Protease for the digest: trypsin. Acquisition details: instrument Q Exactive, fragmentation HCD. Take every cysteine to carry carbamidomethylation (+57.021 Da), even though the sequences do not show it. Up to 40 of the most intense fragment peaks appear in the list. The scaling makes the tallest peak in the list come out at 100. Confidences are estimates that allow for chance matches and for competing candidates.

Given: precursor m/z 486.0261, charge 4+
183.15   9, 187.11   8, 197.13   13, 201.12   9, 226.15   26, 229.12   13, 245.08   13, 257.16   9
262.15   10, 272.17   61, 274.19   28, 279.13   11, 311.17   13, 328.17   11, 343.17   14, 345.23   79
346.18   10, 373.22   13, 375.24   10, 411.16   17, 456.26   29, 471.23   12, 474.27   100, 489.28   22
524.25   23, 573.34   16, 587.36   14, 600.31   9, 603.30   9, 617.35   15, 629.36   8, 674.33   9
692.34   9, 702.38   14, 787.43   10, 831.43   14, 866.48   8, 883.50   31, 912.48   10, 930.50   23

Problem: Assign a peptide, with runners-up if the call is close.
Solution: KPTFIDEVKPVNVEAVR
Confidence in the match: confident, 99%

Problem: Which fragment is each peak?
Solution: y(2) 274.19, y(3) 345.23, y(5) 573.34, y(8) 883.50, b(2) 226.15, b(4) 474.27, b(5) 587.36, b(6) 702.38, b(7) 831.43, b(8) 930.50, y(2)-NH3 257.16, y(8)-NH3 866.48, b(4)-H2O 456.26, b(8)-H2O 912.48, internal PV 197.13, internal ID-CO 201.12, internal ID 229.12, internal DE 245.08, internal PVN 311.17, internal PTF-H2O 328.17, internal PTF 346.18

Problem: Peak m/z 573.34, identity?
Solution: m/z 573.34, ion y(5), the last 5 residues (VEAVR), charge 1+.

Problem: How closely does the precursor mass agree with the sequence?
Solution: The error is +1.1 ppm relative to the theoretical m/z of 486.0256.

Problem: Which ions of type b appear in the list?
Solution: b2, b4, b5, b6, b7 and b8.

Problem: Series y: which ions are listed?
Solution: y2, y3, y5 and y8.